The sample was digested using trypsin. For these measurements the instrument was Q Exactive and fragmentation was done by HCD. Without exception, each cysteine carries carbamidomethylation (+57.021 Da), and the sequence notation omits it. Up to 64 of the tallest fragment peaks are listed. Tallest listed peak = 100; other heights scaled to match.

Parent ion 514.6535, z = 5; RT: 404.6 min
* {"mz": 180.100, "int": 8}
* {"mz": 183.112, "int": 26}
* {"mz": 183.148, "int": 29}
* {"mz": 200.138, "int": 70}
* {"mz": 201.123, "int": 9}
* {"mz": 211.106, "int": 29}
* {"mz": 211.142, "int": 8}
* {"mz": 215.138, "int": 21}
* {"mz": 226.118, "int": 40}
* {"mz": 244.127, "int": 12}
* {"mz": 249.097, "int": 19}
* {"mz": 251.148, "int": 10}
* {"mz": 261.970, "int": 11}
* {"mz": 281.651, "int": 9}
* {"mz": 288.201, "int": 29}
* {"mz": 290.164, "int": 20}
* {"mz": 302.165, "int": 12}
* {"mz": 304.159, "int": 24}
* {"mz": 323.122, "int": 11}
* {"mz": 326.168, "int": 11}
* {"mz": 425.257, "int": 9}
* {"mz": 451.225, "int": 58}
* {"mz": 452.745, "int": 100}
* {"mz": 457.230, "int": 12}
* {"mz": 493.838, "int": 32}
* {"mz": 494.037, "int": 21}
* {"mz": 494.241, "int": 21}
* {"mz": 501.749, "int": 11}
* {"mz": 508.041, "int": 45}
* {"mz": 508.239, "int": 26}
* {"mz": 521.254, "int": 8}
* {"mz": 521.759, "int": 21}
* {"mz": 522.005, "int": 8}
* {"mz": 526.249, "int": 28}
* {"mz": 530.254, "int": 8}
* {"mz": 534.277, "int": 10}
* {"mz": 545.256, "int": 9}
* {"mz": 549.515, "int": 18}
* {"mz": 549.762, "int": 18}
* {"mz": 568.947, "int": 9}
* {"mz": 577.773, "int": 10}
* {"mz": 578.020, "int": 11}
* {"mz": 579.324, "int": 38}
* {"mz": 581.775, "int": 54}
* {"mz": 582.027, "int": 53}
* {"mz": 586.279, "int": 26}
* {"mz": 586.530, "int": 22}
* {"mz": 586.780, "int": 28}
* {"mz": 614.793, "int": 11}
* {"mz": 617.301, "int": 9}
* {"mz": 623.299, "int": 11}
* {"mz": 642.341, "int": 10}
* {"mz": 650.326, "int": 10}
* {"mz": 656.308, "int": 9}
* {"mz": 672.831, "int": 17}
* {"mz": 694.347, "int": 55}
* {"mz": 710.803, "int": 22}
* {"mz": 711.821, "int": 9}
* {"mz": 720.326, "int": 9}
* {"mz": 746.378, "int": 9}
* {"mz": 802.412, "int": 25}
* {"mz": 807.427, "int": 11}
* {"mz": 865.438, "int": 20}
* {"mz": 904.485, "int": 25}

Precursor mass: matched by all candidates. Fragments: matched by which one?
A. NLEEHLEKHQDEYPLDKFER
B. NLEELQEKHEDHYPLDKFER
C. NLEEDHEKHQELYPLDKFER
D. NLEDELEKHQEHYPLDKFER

Choose A, NLEEHLEKHQDEYPLDKFER. Totals of matched b and y ions: 14 for A, 11 for B, 11 for C and 11 for D.

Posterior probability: 99%
Fragment ions: y2 +ER = 304.159; y3 +F = 451.225; y3 2+ = 226.118; y4 +K = 579.324; y4 2+ = 290.164; y5 +D = 694.347; y6 +L = 807.427; y7 +P = 904.485; y7 2+ = 452.745; y7 3+ = 302.165; y8 2+ +Y = 534.277; y10 2+ +DE = 656.308; y12 3+ +HQ = 526.249; y13 3+ +K = 568.947; y4-NH3 2+ = 281.651; y11-NH3 2+ = 711.821; b2-NH3 = 211.106; a2 = 200.138; internal PL-CO = 183.148; internal PL = 211.142; internal DK = 244.127; internal HL = 251.148; internal PLD = 326.168